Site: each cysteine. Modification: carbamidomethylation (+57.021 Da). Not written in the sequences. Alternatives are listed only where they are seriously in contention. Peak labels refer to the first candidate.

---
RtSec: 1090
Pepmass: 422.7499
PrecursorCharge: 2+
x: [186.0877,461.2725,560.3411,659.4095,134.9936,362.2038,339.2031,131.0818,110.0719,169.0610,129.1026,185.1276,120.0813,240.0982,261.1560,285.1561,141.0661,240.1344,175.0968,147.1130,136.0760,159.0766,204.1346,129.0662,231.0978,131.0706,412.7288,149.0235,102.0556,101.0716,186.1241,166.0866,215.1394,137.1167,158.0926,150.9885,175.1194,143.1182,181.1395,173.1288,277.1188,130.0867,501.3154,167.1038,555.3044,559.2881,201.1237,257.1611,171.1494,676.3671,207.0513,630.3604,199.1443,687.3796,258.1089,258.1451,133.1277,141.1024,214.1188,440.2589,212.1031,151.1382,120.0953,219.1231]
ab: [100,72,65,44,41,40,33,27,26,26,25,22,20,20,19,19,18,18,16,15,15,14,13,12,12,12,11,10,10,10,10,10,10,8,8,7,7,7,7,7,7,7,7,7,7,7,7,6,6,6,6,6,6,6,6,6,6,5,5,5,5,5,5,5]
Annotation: y1-H2O at 129.1026; y1-NH3 at 130.0867; internal TG-CO at 131.0818; internal TG-H2O at 141.0661; y1 at 147.1130; a2 at 158.0926; internal TG at 159.0766; b2-NH3 at 169.0610; internal VV-CO at 171.1494; internal VT-CO at 173.1288; b2 at 186.0877; y2-H2O at 186.1241; internal VV at 199.1443; internal VT at 201.1237; y2 at 204.1346; internal NV at 214.1188; internal VTG-H2O at 240.1344; a3 at 257.1611; internal VTG at 258.1451; y3 at 261.1560; b3 at 285.1561; y4 at 362.2038; y5 at 461.2725; y6 at 560.3411; y7 at 659.4095
Likeliest peptide: ANVVVTGGK
Match confidence: 99%
Elemental formula: C36H65N11O12; Protein: T-complex protein 1 subunit theta (CCT8, P50990); Position in protein: 288-296; Taxon: Homo sapiens

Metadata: The sample was taken from Homo sapiens. Experimental condition: strain: SH-SY5Y; material: cells; genotype: tetracycline-inducible TrkA expression, induced; treatment: NGF with and without cycloheximide, unstimulated control (SILAC mix); method: Q Exactive, triple SILAC labelling; silac time points: 0 min, 120 min, 120 min with cycloheximide. Fragmentation was done with HCD.